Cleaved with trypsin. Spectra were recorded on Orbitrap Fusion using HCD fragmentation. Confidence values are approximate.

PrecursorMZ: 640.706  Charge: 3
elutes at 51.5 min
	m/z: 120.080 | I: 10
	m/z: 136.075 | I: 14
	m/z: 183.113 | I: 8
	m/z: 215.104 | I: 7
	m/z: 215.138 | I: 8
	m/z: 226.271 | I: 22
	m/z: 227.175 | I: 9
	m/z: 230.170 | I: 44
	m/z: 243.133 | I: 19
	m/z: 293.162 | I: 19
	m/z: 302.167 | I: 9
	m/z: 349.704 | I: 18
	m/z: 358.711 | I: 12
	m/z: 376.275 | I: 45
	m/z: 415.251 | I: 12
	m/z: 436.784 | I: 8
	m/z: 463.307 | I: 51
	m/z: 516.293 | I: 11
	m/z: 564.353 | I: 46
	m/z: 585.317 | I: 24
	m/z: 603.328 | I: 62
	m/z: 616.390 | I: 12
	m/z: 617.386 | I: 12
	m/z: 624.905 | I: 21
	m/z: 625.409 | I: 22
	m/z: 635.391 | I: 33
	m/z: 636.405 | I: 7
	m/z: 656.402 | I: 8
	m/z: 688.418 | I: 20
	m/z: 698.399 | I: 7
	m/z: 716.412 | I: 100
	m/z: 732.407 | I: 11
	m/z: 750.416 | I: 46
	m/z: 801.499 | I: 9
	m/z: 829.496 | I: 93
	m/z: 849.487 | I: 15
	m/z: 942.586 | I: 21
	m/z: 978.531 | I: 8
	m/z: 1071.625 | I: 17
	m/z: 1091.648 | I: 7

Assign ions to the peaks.
376.275 = y1; 463.307 = y2; 564.353 = y3; 635.391 = y4; 750.416 = y5; 849.487 = y6; 978.531 = y7; 516.293 = b3; 603.328 = b4; 716.412 = b5; 829.496 = b6; 942.586 = b7; 1071.625 = b8; 617.386 = y4-H2O; 732.407 = y5-H2O; 585.317 = b4-H2O; 698.399 = b5-H2O; 688.418 = a5; 801.499 = a6; 215.104 = int. VD; 215.138 = int. LE-CO; 227.175 = int. LL; 243.133 = int. LE; 230.170 = whole tag

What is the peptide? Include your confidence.
(tmt)-GTQSLLLEVDATSK(tmt) [firm, 99%]

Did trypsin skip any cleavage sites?
No missed sites.